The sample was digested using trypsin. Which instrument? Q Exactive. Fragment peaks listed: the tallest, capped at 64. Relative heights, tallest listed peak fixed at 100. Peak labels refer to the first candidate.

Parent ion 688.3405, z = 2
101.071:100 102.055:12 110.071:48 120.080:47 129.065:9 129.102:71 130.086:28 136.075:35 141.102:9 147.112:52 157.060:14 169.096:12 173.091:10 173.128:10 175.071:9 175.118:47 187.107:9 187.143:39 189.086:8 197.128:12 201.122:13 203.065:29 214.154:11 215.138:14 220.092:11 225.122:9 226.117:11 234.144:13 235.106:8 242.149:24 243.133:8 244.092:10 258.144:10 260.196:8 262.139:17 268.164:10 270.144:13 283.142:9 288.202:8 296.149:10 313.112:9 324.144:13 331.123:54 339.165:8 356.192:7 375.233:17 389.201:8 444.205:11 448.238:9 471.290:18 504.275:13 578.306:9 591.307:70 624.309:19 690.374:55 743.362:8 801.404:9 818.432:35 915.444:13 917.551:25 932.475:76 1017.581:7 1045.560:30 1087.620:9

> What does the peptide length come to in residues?
Its length is 12 residues.

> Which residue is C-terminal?
Residue: arginine (R).

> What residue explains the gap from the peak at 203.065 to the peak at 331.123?
The separation is 128.058, consistent with glutamine (Q) at residue mass 128.059.

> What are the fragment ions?
101.071 (immonium Q); 102.055 (immonium E); 175.071 (a2+); 175.118 (y1+); 203.065 (b2+); 288.202 (y2+); 313.112 (b3-H2O+); 331.123 (b3+); 356.192 (QLN internal); 375.233 (y3+); 444.205 (b4+); 504.275 (y4+); 578.306 (y10-H2O++); 591.307 (y5+); 690.374 (y6+); 801.404 (y7-NH3+); 818.432 (y7+); 915.444 (y8-NH3+); 932.475 (y8+); 1045.560 (y9+)

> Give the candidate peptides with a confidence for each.
  SDQLNQVSESLR, probability 90%

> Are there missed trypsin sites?
No site was missed.